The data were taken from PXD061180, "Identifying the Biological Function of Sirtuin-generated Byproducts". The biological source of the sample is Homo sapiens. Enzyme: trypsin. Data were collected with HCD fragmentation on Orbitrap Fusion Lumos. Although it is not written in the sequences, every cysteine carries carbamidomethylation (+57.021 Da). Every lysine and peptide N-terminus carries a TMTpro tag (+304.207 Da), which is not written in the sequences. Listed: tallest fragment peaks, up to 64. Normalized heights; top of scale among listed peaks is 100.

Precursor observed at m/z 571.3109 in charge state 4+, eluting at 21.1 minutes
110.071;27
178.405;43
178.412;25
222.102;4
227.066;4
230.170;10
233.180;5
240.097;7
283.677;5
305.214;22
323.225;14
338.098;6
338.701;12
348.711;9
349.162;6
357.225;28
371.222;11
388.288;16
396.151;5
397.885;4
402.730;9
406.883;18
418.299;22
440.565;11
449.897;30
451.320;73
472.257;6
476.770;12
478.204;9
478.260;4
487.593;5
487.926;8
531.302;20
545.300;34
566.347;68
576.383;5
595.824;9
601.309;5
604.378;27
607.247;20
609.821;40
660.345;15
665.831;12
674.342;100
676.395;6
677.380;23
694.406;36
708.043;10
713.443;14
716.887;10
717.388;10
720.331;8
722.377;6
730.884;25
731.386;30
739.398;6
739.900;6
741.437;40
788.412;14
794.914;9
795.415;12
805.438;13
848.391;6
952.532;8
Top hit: LWHPNHEELQQDK
Confidence in the match: high
Calculated mass: 2281.2101 Da; Mass error: +1.9 ppm; From protein: Transcriptional adapter 1 (TADA1, Q96BN2); Protein positions: 308-320; Taxon: Homo sapiens; Observed mass: 2281.214 Da; Order not shown by the fragments: P4-N5
Marked peaks: y1 451.320; y2 566.347; y2++ 283.677; y3 694.406; b1 418.299; b2 604.378; b3 741.437; b3++ 371.222; b5 952.532; b5++ 476.770; b6++ 545.300; b7++ 609.821; b7+++ 406.883; b8++ 674.342; b8+++ 449.897; b9++ 730.884; b9+++ 487.593; b10++ 794.914; y3-H2O 676.395; y3-NH3 677.380; y3-H2O++ 338.701; y4-NH3 805.438; y4-H2O++ 402.730; b7-NH3++ 601.309; b8-NH3++ 665.831; b9-NH3++ 722.377; a2 576.383; a3 713.443; internal HPN 349.162; internal HEE 396.151; internal PNHE 478.204; internal PNHEE 607.247; internal PNHEEL 720.331; H immonium 110.071; cleaved tag 305.214; b9+++ isotope 487.926; b9++ isotope 731.386; b10++ isotope 795.415